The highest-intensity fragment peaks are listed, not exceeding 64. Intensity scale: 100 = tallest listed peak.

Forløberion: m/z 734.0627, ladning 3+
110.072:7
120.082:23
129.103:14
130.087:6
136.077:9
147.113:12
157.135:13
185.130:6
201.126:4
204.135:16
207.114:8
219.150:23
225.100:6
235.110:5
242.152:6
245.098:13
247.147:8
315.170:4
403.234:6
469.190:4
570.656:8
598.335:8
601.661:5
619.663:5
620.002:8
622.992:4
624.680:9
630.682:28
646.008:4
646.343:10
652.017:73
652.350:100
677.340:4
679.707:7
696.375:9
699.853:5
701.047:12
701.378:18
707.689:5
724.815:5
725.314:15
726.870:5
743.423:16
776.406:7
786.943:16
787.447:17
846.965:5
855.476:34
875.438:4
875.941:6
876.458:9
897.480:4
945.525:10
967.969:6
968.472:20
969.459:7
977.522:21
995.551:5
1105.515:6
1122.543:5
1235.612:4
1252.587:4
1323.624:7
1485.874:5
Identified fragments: {"y1 +K": 147.113, "y2 +G": 204.135, "y4 +AQ": 403.234, "y13": 1485.874, "y13^2": 743.423, "y14^2 +S": 786.943, "y15^2 +H": 855.476, "y16^3 +M(ox)": 619.663, "y17^2 +P": 977.522, "y17^3": 652.017, "b2 +VF": 247.147, "y1-18": 129.103, "y1-17": 130.087, "y3-17": 315.170, "y15-17^2": 846.965, "y17-64^2": 945.525, "b12-18^2": 726.870, "a2": 219.150, "internal PM(ox)HS": 469.190, "immonium H": 110.072, "immonium F": 120.082, "y16^3+i": 620.002, "y17^3+i": 652.350, "y14^2+i": 787.447}
Suggested sequence: VFPM(ox)HSPFIERIEVVAQGK
Est. probability: 90%
Modified residues: oxidation on M4
Monoisotopic mass: 2199.1510 Da
Cleavages seen: 8 of 18
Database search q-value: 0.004

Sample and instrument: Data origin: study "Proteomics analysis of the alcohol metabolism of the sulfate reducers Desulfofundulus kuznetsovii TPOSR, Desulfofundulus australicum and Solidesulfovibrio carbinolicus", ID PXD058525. Experimental condition: material: cells; genotype: wild type; treatment: electron donor: ethanol; dose: 20 mM; medium: sulfate basal medium with cobalt and vitamin B12; time: mid-exponential phase. Enzyme used for proteolysis: trypsin. For these measurements the instrument was Orbitrap Exploris 480 and fragmentation was done by HCD.